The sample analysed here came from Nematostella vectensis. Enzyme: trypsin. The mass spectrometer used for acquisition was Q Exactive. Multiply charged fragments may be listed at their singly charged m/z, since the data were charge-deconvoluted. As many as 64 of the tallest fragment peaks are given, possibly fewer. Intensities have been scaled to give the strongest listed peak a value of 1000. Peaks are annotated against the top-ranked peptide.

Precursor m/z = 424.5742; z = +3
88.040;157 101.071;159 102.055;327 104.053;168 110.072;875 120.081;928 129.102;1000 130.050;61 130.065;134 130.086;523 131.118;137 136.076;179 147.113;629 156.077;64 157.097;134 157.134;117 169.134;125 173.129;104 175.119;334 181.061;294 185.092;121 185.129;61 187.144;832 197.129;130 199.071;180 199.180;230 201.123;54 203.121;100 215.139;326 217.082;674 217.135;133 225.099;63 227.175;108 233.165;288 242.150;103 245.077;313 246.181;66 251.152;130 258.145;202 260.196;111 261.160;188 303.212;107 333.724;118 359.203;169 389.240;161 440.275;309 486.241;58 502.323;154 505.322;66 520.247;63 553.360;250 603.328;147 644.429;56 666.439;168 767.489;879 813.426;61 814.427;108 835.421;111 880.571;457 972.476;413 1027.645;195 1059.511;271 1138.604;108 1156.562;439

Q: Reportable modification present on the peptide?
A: None.

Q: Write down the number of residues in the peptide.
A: It contains 10 residues.

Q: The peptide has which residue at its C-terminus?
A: R, arginine.

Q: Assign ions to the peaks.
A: y1 = 175.119; y2 = 303.212; y3 = 440.275; y4 = 553.360; y5 = 666.439; y5²⁺ = 333.724; y6 = 767.489; y7 = 880.571; y8 = 1027.645; b2 = 245.077; y8-H2O²⁺ = 505.322; b7-H2O = 814.427; a1 = 88.040; a2 = 217.082; imm E = 102.055; imm H = 110.072; imm F = 120.081

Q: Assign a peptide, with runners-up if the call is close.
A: DEFLTLIHKR
Estimated confidence: very strong, 99%

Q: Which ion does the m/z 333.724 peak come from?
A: m/z 333.724 = y5²⁺; the last 5 residues (LIHKR), charge 2+.

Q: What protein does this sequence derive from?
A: GTP cyclohydrolase 1 (NEMVEDRAFT_v1g199909, A7RNY6), residues 197 to 206.

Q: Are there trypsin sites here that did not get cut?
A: Cleavage was missed after K9, for a total of 1.

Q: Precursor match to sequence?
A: Against the calculated m/z of 424.5751, the error is -2.0 ppm.